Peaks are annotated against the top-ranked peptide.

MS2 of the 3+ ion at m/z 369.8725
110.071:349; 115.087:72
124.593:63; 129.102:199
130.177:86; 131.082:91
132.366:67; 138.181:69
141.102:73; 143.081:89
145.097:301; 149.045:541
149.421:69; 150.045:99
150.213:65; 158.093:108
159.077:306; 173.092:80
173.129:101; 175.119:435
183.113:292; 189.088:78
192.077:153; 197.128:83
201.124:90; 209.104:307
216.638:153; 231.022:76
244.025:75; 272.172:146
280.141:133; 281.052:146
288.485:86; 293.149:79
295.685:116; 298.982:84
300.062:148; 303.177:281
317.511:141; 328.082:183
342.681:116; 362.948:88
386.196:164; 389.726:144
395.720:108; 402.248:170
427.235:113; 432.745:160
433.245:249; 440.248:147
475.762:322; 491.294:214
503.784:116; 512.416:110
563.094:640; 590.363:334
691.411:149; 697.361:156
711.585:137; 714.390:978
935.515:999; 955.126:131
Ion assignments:
175.119,y1
491.294,y4
590.363,y5
295.685,y5^2
691.411,y6
389.726,y7^2
440.248,y8^2
158.093,y1-NH3
201.124,a2
Sequence: EVTSTVTKSR
Confidence: highly likely, 90%
Chemical formula: C45H82N14O18
Monoisotopic mass: 1106.5932 Da
Intensity explained: 15%
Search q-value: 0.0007
Protein: Centromere protein C (CENPC, Q03188)
Species: Homo sapiens

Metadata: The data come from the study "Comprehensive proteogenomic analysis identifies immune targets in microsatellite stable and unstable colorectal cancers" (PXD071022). Derived from Homo sapiens. Sample details: material: primary tumor tissue (colon); clinical group: colorectal adenocarcinoma; extract: HLA class I peptides (W6/32 immunoprecipitation). Measurement was carried out with no protease digestion. MS/MS acquired on Orbitrap Ascend.